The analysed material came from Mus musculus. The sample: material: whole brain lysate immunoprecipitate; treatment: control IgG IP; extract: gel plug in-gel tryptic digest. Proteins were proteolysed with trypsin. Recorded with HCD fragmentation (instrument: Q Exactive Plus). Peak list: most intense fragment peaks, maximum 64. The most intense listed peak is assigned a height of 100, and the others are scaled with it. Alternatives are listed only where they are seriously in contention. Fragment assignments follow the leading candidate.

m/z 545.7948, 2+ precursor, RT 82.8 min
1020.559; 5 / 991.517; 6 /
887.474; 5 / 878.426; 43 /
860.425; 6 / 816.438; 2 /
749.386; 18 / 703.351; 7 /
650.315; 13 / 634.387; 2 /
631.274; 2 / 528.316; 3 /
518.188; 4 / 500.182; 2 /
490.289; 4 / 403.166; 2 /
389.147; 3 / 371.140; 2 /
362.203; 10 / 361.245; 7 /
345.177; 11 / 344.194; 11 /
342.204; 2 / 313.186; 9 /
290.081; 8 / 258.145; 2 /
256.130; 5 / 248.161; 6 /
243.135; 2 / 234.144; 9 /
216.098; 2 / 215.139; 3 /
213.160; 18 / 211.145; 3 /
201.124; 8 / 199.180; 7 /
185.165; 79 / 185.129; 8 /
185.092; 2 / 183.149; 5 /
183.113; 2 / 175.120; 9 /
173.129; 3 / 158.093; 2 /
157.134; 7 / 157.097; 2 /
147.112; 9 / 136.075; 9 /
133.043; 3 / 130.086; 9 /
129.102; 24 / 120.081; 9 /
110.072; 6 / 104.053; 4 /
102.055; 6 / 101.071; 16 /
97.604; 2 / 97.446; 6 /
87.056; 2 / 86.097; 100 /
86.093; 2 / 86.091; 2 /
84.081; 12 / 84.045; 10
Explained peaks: y(1)+ (147.112) | y(2)+ (248.161) | y(3)+ (361.245) | y(4)+ (490.289) | y(5)+ (650.315) | y(6)+ (749.386) | y(7)+ (878.426) | y(8)+ (991.517) | b(2)+ (213.160) | b(3)+ (342.204) | y(1)-H2O+ (129.102) | y(1)-NH3+ (130.086) | y(7)-H2O+ (860.425) | a(2)+ (185.165) | internal-LT (215.139) | internal-IE (243.135) | internal-C(cam)E (290.081) | internal-EVC(cam)-H2O (371.140) | internal-EVC(cam) (389.147) | internal-C(cam)EL (403.166) | internal-EVC(cam)E (518.188) | imm E-H2O (84.045) | imm K-NH3 (84.081) | imm L/I (86.097) | imm E (102.055) | imm C(cam) (133.043)
Proposed peptide: VIEVC(cam)ELTK - near certain, 99%
Modified residues: carbamidomethylation on C5
Theoretical neutral mass: 1089.5740 Da
Precursor mass error: +1.0 ppm
Bonds covered: 8 of 8
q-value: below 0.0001
Protein: Phagosome assembly factor 1 (Phaf1, Q922R1)
Residues whose order the peaks leave open: none